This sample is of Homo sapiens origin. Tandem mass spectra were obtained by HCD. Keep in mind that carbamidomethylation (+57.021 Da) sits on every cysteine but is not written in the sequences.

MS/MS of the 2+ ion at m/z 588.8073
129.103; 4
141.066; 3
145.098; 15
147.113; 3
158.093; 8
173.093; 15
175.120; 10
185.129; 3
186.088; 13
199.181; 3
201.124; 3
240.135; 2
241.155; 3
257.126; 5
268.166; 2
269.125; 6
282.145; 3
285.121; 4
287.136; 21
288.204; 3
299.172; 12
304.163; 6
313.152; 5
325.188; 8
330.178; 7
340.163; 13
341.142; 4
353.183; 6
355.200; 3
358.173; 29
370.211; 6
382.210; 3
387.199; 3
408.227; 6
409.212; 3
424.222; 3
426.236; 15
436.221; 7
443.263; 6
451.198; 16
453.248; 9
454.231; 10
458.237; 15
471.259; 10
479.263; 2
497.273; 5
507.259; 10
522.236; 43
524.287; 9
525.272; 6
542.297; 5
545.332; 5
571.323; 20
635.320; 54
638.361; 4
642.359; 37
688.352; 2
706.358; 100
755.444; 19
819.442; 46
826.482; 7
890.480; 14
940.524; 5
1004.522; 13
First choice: TANALALAM(ox)ER
How sure: 0.99
Mods: oxidation on M9
Precursor mass error: +2.7 ppm
Protein match: Proteasome subunit beta type-6 (PSMB6, P28072)
Organism: Homo sapiens
Neutral mass: 1175.600 Da
Stretches of unproven order: T1-A2
Fragment assignments:
- 145.098: a2
- 158.093: y1-17
- 173.093: b2
- 175.120: y1
- 185.129: int AL
- 186.088: int AN
- 257.126: int ANA
- 269.125: b3-18
- 287.136: b3
- 299.172: int NAL
- 304.163: y2
- 330.178: a4
- 340.163: b4-18
- 358.173: b4
- 370.211: int ANAL
- 387.199: y3-64
- 443.263: a5
- 451.198: y3
- 453.248: b5-18
- 454.231: b5-17
- 458.237: y4-64
- 471.259: b5
- 522.236: y4
- 524.287: b6-18
- 525.272: b6-17
- 542.297: b6
- 571.323: y5-64
- 635.320: y5
- 642.359: y6-64
- 688.352: y6-18
- 706.358: y6
- 755.444: y7-64
- 819.442: y7
- 826.482: y8-64
- 890.480: y8
- 940.524: y9-64
- 1004.522: y9